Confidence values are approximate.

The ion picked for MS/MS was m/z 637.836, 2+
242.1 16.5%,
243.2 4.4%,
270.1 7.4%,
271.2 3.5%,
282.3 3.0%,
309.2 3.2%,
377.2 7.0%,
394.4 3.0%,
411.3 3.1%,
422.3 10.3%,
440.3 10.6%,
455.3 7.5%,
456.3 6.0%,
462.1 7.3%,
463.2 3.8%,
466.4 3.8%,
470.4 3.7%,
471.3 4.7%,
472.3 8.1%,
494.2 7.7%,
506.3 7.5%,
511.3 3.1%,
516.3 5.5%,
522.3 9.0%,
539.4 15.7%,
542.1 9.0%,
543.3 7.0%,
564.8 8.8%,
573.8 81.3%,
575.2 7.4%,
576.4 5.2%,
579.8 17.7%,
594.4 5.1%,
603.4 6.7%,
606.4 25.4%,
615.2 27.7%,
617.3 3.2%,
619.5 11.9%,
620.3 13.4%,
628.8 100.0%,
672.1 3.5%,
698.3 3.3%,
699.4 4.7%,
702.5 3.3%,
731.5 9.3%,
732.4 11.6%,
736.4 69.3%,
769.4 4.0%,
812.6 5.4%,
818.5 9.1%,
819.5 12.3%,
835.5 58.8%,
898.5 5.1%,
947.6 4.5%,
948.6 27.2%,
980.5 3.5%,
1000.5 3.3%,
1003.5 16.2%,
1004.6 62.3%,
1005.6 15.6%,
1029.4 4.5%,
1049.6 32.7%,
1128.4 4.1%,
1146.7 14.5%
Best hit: [+57.0215]-APTLVTEEMVK [0.85]
Molecular formula: C55H95N13O19S
Theoretical neutral mass: 1273.6588 Da
Bonds covered: 8 of 10
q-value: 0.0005
Protein's organism: Bacillus subtilis
Residues the ladder does not order: T6-E7, V10-K11
Assigned peaks:
377.2,y3 +MVK
506.3,y4 +E
736.4,y6 +TE
835.5,y7 +V
948.6,y8 +L
1049.6,y9 +T
1146.7,y10 +P
573.8,y10++
440.3,b4
539.4,b5 +V
769.4,b7 +TE
898.5,b8 +E
1029.4,b9 +M
617.3,y5-H2O
818.5,y7-NH3
564.8,y10-H2O++
309.2,b3-H2O
422.3,b4-H2O
511.3,a5
628.8,precursor-H2O++

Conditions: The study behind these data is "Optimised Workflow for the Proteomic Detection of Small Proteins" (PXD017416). Sample origin: Bacillus subtilis subsp. subtilis str. 168. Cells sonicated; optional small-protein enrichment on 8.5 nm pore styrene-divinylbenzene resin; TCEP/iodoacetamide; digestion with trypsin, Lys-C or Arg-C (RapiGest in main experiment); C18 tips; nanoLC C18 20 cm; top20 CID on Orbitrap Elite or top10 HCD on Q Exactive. Sample details: strain: 168 trp+; material: cells; extract: trypsin digest; method: LTQ Orbitrap Elite, CID. Proteolysis: trypsin. The technique used to fragment the peptides was CID. Expect fragment mass errors of up to 0.5 m/z.